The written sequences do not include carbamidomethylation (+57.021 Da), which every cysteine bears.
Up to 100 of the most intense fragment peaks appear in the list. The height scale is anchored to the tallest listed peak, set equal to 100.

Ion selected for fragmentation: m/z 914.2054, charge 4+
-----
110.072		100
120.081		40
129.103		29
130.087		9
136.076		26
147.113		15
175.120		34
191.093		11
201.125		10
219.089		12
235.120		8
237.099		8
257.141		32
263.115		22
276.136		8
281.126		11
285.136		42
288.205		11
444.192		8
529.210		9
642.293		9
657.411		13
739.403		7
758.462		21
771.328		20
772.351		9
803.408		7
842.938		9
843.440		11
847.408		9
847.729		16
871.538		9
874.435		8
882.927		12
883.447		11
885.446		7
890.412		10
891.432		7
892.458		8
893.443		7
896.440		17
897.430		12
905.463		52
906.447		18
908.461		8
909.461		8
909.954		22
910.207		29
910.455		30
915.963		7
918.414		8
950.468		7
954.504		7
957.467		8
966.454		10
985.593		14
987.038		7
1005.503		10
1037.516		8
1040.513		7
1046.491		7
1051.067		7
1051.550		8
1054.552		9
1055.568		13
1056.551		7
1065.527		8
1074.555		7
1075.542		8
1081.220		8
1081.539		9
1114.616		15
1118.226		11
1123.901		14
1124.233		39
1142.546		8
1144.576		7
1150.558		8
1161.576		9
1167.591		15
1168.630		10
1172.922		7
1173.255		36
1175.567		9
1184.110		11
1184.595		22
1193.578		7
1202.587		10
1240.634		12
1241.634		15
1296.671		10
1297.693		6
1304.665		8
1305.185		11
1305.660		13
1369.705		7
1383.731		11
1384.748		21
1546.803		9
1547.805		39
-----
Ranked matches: {"HFEDLEFQQLEHESRLDEEKENLTQQLLR": 0.99}
PTMs: none
Chemical formula: C158H245N45O55
Calculated monoisotopic mass: 3652.7758 Da
Precursor mass error: +4.6 ppm
Backbone bonds with an ion: 17 of 28
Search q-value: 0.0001
Organism: Homo sapiens
Observed mass: 3652.792 Da
Residues the ladder does not order: E3-D4, E11-H12, E13-K20, Q25-L27
Matched peaks: immonium H at 110.072; immonium F at 120.081; y1 at 175.120; a2 at 257.141; b2 at 285.136; y2 at 288.205; b4 at 529.210; b5 at 642.293; y5 at 657.411; y6 at 758.462; b6 at 771.328; b20^3+ at 847.408; y7 at 871.538; b21^3+ at 890.412; precursor-17^4+ at 909.954; precursor-17^4+ M+1 at 910.207; precursor-17^4+ M+2 at 910.455; b7 at 918.414; y8 at 985.593; y17^2+ at 1051.067; y9 at 1114.616; y27^3+ at 1123.901; y27^3+ M+1 at 1124.233; y28^3+ at 1172.922; y19-17^2+ at 1175.567; y19^2+ at 1184.110; y20^2+ at 1240.634; y21^2+ at 1304.665

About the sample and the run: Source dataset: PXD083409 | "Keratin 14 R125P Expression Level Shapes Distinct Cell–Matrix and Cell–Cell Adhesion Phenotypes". Sample species: Homo sapiens. Conditions of this sample: material: integrin adhesion complexes from keratinocytes; time: 72 h culture; extract: DTBP-crosslinked integrin adhesion complex isolation, in-gel trypsin digestion. The digest was prepared with trypsin. Instrument for these spectra: Q Exactive HF.